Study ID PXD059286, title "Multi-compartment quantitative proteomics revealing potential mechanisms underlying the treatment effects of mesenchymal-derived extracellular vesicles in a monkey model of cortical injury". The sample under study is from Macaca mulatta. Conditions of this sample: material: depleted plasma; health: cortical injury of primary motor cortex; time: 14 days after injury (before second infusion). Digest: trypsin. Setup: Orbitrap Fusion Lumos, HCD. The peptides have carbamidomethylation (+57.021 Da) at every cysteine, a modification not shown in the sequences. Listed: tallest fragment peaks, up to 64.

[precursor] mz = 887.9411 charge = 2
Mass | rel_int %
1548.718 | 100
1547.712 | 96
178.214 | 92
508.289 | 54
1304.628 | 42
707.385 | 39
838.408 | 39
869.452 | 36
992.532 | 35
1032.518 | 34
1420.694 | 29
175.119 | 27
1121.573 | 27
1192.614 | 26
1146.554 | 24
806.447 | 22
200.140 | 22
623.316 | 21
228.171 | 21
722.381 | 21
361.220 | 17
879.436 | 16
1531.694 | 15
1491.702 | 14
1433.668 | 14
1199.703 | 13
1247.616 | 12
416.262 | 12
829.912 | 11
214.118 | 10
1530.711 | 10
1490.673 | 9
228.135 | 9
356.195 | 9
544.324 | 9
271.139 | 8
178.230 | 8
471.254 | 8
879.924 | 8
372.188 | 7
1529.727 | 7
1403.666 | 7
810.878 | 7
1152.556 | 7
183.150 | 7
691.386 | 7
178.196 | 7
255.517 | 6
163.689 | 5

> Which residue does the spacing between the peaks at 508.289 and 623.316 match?
Between the peaks lies a gap of 115.027, matching aspartate (D), for which the residue mass is 115.027.

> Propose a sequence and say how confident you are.
VKGGEGTNYFVDFSVR - 0.99

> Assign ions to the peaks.
- 175.119: y_1
- 228.171: b_2
- 361.220: y_3
- 372.188: b_8²⁺
- 471.254: b_5
- 508.289: y_4
- 623.316: y_5
- 722.381: y_6
- 838.408: y_15²⁺
- 869.452: y_7
- 879.436: precursor-NH3²⁺
- 1032.518: y_8
- 1146.554: y_9
- 1247.616: y_10
- 1304.628: y_11
- 1433.668: y_12
- 1547.712: y_14
- 1548.718: y_14 M+1
Likely interfering peptide: NLQNNAEWVYQGAIR [z=2] - b_2 228.135, b_3 356.195, y_4 416.262, y_5 544.324, y_6 707.385, y_7 806.447, y_8 992.532, y_9 1121.573, y_10 1192.614, y_12 1420.694